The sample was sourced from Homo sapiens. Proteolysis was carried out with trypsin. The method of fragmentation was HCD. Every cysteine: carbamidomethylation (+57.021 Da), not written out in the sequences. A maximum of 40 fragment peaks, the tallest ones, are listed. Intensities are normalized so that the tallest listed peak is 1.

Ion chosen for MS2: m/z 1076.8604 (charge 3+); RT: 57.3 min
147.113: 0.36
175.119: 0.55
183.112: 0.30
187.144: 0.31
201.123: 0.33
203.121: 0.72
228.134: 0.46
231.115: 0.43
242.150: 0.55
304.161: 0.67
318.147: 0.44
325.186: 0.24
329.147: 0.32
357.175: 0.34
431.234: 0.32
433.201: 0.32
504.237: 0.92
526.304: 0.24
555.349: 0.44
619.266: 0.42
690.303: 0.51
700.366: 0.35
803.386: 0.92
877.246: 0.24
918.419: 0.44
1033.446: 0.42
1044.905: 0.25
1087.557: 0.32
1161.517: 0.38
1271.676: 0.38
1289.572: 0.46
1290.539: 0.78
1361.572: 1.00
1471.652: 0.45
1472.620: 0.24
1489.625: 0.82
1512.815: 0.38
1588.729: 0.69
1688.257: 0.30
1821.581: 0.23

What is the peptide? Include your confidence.
MVSLLQEKNDLQLQVQAEQDN[+0.9840]LADAEER 99%

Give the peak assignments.
ion	m/z
y1+	175.119
internal SL-H2O	183.112
internal SL	201.123
a2+	203.121
internal QV	228.134
b2+	231.115
internal LQ	242.150
y2+	304.161
b3+	318.147
internal QAE	329.147
internal DLQ	357.175
b4+	431.234
y3+	433.201
y4+	504.237
b5-H2O+	526.304
y5+	619.266
y6+	690.303
b12++	700.366
y7+	803.386
y8+	918.419
y9+	1033.446
y10+	1161.517
b11+	1271.676
y11+	1290.539
y12+	1361.572
y13-H2O+	1471.652
y13-NH3+	1472.620
y13+	1489.625
b13+	1512.815
y14+	1588.729

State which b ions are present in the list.
b2, b3, b4, b11, b12 and b13.

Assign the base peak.
For m/z 1361.572, the assignment is y12+: the last 12 residues (AEQDNLADAEER), charge 1+.